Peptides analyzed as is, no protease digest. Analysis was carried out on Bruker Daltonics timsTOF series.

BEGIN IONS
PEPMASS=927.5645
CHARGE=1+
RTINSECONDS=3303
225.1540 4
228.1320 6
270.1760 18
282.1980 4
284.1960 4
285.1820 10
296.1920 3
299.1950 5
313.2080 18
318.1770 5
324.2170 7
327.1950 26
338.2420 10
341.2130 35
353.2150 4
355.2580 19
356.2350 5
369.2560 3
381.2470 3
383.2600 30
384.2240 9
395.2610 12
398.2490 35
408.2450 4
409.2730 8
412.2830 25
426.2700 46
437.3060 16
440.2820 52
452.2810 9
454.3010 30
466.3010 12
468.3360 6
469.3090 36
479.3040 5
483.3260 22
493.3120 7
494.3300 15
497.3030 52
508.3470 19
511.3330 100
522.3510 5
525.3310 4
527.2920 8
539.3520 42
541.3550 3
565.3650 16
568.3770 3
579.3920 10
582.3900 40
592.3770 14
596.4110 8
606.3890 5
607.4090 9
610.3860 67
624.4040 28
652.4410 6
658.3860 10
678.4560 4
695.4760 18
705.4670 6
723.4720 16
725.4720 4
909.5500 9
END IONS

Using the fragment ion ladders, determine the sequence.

Precursor (1+) at m/z 927.5645: neutral mass 926.557 Da.

In the b series, reading runs from the N-terminus and begins at a proton (1.007):
b(n) 270.1760: +269.1687 = a gap that may be L/I + R (this step gives no order)
b(n) 383.2600: +113.0840 = L/I
b(n) 440.2820: +57.0220 = G
b(n) 539.3520: +99.0700 = V
b(n) 610.3860: +71.0340 = A
b(n) 723.4720: +113.0860 = L/I
Gap between the last b ion and the whole peptide (MH+, less water): 186.08 = W

Partial sequence: [gap 269.1687]LGVALW. Leu and Ile weigh the same, so both are written L.

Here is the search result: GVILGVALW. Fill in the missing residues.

- GVI: calculated 269.174, observed 269.1687
Whole peptide: calculated 926.559 Da, measured 926.557.

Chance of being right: 0.99
Peak assignments:
- 318.1770: y2
- 658.3860: y6
- 270.1760: b3
- 383.2600: b4
- 440.2820: b5
- 539.3520: b6
- 610.3860: b7
- 723.4720: b8
- 592.3770: b7-H2O
- 705.4670: b8-H2O
- 412.2830: a5
- 582.3900: a7
- 695.4760: a8
- 909.5500: p-H2O
- 228.1320: int GVA
- 284.1960: int ILG
- 341.2130: int LGVA